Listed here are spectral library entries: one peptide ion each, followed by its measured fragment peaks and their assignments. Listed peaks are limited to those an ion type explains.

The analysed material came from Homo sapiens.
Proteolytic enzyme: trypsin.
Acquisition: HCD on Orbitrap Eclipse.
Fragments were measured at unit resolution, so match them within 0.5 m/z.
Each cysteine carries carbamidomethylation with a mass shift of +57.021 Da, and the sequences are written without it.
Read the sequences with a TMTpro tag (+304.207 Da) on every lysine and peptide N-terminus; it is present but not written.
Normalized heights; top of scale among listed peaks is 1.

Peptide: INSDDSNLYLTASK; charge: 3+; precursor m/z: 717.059
[418.4,0.29] [b1]
[451.5,0.50] [y1]
[516.9,0.45] [b7-H2O 2+]
[526.0,0.09] [b7 2+]
[532.4,0.18] [b2]
[538.4,0.89] [y2]
[539.4,0.18] [y2 M+1]
[573.6,0.14] [b8-H2O 2+]
[582.5,1.00] [b8 2+]
[609.4,0.58] [y3]
[610.3,0.11] [y3 M+1]
[619.5,0.21] [b3]
[710.6,0.65] [y4]
[711.7,0.15] [y4 M+1]
[734.5,0.12] [b4]
[823.6,0.29] [y5]
[824.5,0.09] [y5 M+1]
[849.6,0.12] [b5]
[918.5,0.14] [b6-H2O]
[936.7,0.34] [b6]
[937.6,0.09] [b6 M+1]
[986.7,0.06] [y6]
[1033.7,0.07] [b7-NH3]
[1050.6,0.80] [b7]
[1051.5,0.16] [b7 M+1]
[1163.8,0.47] [b8]
[1164.7,0.16] [b8 M+1]
[1326.7,0.16] [b9]
Confidence: 0.99